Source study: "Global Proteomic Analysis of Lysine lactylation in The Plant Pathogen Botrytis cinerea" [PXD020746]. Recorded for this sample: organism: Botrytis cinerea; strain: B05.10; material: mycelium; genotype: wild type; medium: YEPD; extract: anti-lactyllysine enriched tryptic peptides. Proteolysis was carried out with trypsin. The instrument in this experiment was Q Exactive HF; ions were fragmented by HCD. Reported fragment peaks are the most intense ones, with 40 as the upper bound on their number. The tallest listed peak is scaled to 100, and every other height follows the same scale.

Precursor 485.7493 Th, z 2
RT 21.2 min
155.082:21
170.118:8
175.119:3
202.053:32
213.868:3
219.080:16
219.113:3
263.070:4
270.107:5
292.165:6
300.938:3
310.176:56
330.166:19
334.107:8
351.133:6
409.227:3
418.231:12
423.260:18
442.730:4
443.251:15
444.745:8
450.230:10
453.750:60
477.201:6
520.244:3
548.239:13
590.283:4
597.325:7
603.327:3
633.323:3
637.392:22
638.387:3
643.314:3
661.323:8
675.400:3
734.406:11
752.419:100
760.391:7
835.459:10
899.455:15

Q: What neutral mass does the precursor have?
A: 969.484 Da, the result of (m/z minus 1.00728) times 2.

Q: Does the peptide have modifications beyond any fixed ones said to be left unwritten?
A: Yes, this peptide has oxidation on M2 and hydroxyisobutyrylation on K4.

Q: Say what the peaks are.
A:
155.082,b2-CH4SO
219.080,b2
263.070,int M(+15.99)D
270.107,b3-CH4SO
292.165,y2-H2O
310.176,y2
330.166,int DK(+86.04)
334.107,b3
418.231,y6-CH4SO++
423.260,y3
443.251,int DK(+86.04)I
450.230,y6++
453.750,precursor-CH4SO++
477.201,int M(+15.99)DK(+86.04)
520.244,a4
548.239,b4
590.283,int M(+15.99)DK(+86.04)I
597.325,b5-CH4SO
633.323,a5
637.392,y4
643.314,b5-H2O
661.323,b5
734.406,y5-H2O
752.419,y5
760.391,b6-CH4SO
835.459,y6-CH4SO
899.455,y6

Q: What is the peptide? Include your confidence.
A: AM(+15.99)DK(+86.04)IYK (probable, 90%)

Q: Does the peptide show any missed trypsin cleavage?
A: No.